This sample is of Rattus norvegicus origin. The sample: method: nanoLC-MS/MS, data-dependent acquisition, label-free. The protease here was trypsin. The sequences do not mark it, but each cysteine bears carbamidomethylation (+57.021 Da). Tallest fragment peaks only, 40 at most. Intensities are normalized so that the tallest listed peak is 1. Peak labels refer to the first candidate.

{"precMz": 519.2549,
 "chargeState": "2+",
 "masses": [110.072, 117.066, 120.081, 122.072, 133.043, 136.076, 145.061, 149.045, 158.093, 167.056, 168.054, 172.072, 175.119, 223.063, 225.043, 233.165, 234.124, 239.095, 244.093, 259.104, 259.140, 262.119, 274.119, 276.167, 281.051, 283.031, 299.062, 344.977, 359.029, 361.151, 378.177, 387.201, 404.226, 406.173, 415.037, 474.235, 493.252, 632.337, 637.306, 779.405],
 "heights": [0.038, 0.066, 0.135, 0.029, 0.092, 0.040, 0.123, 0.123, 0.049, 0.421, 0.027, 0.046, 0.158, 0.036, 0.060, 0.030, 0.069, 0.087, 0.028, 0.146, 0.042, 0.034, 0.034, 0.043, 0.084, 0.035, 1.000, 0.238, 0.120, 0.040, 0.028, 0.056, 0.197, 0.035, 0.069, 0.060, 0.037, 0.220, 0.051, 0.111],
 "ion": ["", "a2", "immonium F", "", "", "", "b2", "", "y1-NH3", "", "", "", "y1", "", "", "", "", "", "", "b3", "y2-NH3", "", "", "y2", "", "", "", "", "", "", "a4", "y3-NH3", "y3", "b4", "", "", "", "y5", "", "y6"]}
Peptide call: SGNFIDQTR, 99%
Mods: none; Elemental formula: C43H68N14O16; Monoisotopic mass: 1036.4938 Da; Mass error: +1.4 ppm; Explained intensity: 32%; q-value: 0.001; Taxon: Rattus norvegicus; Observed mass: 1036.495 Da; Stretches of unproven order: S1-G2, I5-D6